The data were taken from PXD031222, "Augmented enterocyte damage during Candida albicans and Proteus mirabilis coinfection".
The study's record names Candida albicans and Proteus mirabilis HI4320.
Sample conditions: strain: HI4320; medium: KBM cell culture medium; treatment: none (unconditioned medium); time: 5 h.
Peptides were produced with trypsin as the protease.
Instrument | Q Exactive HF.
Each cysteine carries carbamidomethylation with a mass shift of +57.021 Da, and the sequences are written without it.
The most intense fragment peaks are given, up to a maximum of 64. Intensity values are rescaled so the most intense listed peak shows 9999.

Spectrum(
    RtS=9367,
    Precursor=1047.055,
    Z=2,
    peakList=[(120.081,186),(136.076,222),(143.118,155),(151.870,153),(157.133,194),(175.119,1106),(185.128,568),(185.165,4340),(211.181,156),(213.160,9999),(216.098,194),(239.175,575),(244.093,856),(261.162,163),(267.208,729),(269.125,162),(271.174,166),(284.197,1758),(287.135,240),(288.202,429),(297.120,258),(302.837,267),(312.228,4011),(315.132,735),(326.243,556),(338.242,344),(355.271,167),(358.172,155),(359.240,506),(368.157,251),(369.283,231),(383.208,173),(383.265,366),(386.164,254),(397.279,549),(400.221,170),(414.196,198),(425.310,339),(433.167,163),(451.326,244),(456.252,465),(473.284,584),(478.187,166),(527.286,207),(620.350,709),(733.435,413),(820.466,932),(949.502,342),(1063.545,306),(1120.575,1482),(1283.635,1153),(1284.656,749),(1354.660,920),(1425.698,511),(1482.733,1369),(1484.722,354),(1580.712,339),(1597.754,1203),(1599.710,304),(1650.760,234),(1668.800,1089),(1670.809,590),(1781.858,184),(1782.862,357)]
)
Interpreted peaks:
y1+: 175.119
y2+: 288.202
y3+: 359.240
y4+: 473.284
y5+: 620.350
y6+: 733.435
y7+: 820.466
y8+: 949.502
y9+: 1063.545
y10+: 1120.575
y11+: 1283.635
y12+: 1354.660
y13+: 1425.698
y14+: 1482.733
y15+: 1597.754
y16+: 1668.800
y17+: 1781.858
b2+: 213.160
b3+: 312.228
b4+: 425.310
y2-NH3+: 271.174
y4-NH3+: 456.252
y15-NH3+: 1580.712
a2+: 185.165
IA-CO internal: 157.133
IA internal: 185.128
NE-CO internal: 216.098
NE internal: 244.093
LF internal: 261.162
VIA internal: 284.197
AN(+0.98)GA internal: 315.132
LVI internal: 326.243
LVIA internal: 397.279
imm(F): 120.081
imm(Y): 136.076
y17+ M+1: 1782.862
Potential peptides:
1) VLVIAN(+0.98)GAAYGNESLFNALR (99%)
Molecular formula: C94H149N25O29; Matched intensity: 83%; Backbone bonds with an ion: 18 of 19; Organism: Proteus mirabilis; Residues whose order the peaks leave open: V1-L2